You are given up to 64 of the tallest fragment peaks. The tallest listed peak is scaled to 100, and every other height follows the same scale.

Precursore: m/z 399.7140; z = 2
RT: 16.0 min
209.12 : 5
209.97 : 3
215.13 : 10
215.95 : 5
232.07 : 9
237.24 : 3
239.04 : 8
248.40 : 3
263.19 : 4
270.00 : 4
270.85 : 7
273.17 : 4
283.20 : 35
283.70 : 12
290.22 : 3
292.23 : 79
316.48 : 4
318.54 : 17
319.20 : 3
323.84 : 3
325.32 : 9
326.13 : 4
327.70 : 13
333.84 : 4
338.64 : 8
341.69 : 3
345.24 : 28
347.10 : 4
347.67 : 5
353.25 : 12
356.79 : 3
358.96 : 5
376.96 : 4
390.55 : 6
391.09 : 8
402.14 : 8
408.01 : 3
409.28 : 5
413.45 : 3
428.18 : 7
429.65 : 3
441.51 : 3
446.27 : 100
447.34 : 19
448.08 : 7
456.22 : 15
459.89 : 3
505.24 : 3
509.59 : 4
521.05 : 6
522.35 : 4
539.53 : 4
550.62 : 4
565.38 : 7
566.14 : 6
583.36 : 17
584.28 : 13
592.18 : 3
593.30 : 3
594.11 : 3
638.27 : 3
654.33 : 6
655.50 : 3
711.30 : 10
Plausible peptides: {"SGAHTLGR": "high, 99%"}
Molecular formula: C32H55N13O11 | Error: -1.2 ppm | Explained intensity: 56% | Precursor neutral mass: 797.413 Da | Specificity: one end was not made by the enzyme
Annotated peaks: y2 232.07, y3 345.24, y4 446.27, y5 583.36, y5^2 292.23, y6 654.33, y6^2 327.70, y7 711.30, b4 353.25, y2-17 215.13, y5-18 565.38, y5-18^2 283.20, y4+i 447.34

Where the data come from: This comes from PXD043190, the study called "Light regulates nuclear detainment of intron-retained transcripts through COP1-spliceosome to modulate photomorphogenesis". The sample was taken from Arabidopsis thaliana. Sample conditions: genotype: DCS5 overexpression (YFP tag); treatment: immunoprecipitation bait DCS5 (YFP tag). The protease used was trypsin. Spectra from Orbitrap Fusion, fragmentation method HCD. Fragments were measured at unit resolution, so match them within 0.5 m/z.